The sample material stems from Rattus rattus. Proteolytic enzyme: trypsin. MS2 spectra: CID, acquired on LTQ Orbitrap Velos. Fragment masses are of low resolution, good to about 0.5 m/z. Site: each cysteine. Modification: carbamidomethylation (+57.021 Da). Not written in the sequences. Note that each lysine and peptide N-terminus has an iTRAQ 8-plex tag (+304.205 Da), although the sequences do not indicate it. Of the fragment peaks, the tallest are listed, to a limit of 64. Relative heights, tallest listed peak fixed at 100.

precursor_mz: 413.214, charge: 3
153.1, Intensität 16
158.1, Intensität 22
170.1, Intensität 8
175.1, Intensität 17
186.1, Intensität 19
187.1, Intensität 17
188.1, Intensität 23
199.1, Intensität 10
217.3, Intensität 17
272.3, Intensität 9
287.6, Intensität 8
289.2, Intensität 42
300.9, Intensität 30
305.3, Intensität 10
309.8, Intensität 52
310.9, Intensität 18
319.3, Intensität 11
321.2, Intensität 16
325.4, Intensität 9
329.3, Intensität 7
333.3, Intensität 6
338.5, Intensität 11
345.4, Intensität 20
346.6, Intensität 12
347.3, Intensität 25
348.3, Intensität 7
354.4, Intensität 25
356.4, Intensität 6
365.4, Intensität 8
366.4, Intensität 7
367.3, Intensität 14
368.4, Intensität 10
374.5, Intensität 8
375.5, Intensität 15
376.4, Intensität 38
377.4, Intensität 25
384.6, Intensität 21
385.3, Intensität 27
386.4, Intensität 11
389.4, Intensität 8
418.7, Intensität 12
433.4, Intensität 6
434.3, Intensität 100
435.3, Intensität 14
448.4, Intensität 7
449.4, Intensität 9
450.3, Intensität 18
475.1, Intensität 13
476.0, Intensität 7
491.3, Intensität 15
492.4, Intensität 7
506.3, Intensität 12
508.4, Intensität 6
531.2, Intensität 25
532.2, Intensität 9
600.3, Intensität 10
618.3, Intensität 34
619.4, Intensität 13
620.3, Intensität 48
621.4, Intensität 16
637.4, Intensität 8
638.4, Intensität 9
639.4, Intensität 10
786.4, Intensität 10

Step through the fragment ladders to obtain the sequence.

Precursor (3+) at m/z 413.214: neutral mass 1236.620 Da.

y ladder, starting at 19.018 for water plus a proton, read from the C-terminus:
y1 175.1: +156.1 = R
y2 289.2: +114.1 = N
y 618.3: +329.1 = residues not identified by this step
Step from the final y ion to the whole peptide (MH+): 619.3 = a gap that fits E + W, after taking off the terminal +304.21 (order open)

Beginning at a proton (1.007), read the b ions from the N-terminus:
b1 434.3: +433.3 = E with the terminal +304.21
b2 491.3: +57.0 = G
b3 620.3: +129.0 = E

These steps get as far as EGE[gap 329.1]NR, leaving the gaps open.

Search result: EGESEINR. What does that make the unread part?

329.1 = SEI (calculated 329.159)
The whole peptide comes to 1236.625 Da, against 1236.620 measured.

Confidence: 0.99
Ion assignments:
mz,ion
175.1,y1
289.2,y2
618.3,y5
309.8,y5 2+
374.5,y6 2+
434.3,b1
491.3,b2
620.3,b3
354.4,b4 2+
418.7,b5 2+
158.1,y1-NH3
300.9,y5-H2O 2+
365.4,y6-H2O 2+
345.4,b4-H2O 2+
435.3,b1 isotope
492.4,b2 isotope
619.4,y5 isotope
621.4,b3 isotope